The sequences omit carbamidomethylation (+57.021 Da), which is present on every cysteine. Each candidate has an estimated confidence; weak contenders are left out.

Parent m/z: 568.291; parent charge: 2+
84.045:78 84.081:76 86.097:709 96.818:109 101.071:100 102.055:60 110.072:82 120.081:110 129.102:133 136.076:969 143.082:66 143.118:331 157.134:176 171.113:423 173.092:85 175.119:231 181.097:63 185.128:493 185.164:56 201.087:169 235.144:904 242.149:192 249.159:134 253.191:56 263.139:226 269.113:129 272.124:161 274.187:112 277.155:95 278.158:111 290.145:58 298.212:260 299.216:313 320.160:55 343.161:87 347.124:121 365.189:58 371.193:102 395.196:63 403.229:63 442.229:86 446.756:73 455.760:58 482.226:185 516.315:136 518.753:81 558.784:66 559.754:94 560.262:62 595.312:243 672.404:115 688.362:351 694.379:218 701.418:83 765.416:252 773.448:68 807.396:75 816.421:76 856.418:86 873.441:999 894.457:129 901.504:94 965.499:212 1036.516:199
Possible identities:
- VYGQGDLEVR	99%
Modifications: none
Monoisotopic mass: 1134.5669 Da
Bonds covered: 8 of 9
Measured neutral mass: 1134.567 Da
Stretches of unproven order: G5-D6
Peak labels: 175.119 y1, 274.187 y2, 403.229 y3, 516.315 y4, 688.362 y6, 816.421 y7, 873.441 y8, 518.753 y9^2, 263.139 b2, 320.160 b3, 856.418 y8-NH3, 235.144 a2, 84.045 Imm-E-H2O, 86.097 Imm-L/I, 101.071 Imm-Q, 102.055 Imm-E, 136.076 Imm-Y
Probable co-eluting peptide: VAAEAVLSM(+15.99)TK (2+), giving 171.113 b2, 242.149 b3, 371.193 b4, 395.196 y3, 442.229 b5, 482.226 y4, 595.312 y5, 694.379 y6, 765.416 y7, 894.457 y8, 965.499 y9

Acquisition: Sample details: organism: Synechococcus; treatment: uninfected. The protease used was trypsin. The peptide ions were fragmented by HCD; the mass spectrometer was Q Exactive.